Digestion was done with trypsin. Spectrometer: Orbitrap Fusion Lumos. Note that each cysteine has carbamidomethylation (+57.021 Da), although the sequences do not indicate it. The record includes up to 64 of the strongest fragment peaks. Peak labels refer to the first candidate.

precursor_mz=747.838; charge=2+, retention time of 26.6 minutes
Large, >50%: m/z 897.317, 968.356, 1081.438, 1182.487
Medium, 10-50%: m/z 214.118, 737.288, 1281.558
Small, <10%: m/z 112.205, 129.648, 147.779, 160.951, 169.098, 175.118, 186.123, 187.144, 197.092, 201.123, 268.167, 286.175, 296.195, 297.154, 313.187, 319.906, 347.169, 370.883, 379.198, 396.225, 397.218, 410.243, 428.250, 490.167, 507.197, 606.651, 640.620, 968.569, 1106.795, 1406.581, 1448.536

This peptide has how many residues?
Residues: 13.

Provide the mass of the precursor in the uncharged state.
In daltons, 1493.661, from (m/z − 1.00728) × 2.

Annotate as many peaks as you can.
175.118 = y(1) +R, 347.169 = y(3) +GD, 507.197 = y(4) +C, 737.288 = y(6) +TE, 897.317 = y(7) +C, 968.356 = y(8) +A, 1081.438 = y(9) +L, 1182.487 = y(10) +T, 1281.558 = y(11) +V, 214.118 = b(2) +VN, 313.187 = b(3) +V, 490.167 = y(4)-NH3, 197.092 = b(2)-NH3, 396.225 = b(4)-H2O, 186.123 = a(2), 201.123 = internal VT, 268.167 = internal TLA-H2O, 286.175 = internal TLA, 428.250 = internal NVTL

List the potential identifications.
1. VNVTLACTECGDR (near certain)

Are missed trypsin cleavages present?
Zero missed sites.

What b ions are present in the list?
b2 and b3.

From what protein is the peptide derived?
Large ribosomal subunit protein bL33A (rpmG1, P66227), residues 3 to 15 (other genes whose proteins hold it: 1).